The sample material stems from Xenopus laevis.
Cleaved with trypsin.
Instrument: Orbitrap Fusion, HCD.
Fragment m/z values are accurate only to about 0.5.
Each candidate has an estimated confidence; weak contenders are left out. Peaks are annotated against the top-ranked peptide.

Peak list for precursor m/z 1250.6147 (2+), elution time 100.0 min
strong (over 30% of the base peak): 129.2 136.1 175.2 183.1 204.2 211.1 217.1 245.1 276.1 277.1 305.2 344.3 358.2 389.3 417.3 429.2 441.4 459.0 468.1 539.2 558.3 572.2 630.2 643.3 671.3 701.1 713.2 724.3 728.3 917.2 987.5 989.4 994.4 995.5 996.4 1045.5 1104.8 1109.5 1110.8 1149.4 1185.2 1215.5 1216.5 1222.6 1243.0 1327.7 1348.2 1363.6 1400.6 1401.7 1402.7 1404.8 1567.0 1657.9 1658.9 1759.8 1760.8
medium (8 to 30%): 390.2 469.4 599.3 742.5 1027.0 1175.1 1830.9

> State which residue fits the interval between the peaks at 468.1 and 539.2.
The gap is 71.1, which matches alanine (A), residue mass 71.0.

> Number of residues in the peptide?
It has 26 residues.

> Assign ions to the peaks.
- 204.2: y2 +GK
- 305.2: y3 +T
- 468.1: y4 +Y
- 539.2: y5 +A
- 917.2: y9
- 1045.5: y11 +GA
- 1215.5: y13 +GL
- 1400.6: y15 +GQ
- 701.1: y15++
- 1657.9: y18 +GSL
- 211.1: b2 +LP
- 358.2: b3 +F
- 572.2: b5 +VD
- 671.3: b6 +V
- 742.5: b7 +A
- 987.5: b10 +TGS
- 1830.9: b20
- 599.3: y13-H2O++
- 724.3: b7-H2O
- 183.1: a2
- 136.1: imm. Y
- 1401.7: y15 iso1
- 1658.9: y18 iso1

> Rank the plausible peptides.
LPFVDVATGSLGQGLGASCGMAYTGK
Conf.: 99%

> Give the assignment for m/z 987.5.
m/z 987.5 is labelled b10, which refers to the first 10 residues (LPFVDVATGS), charge 1+.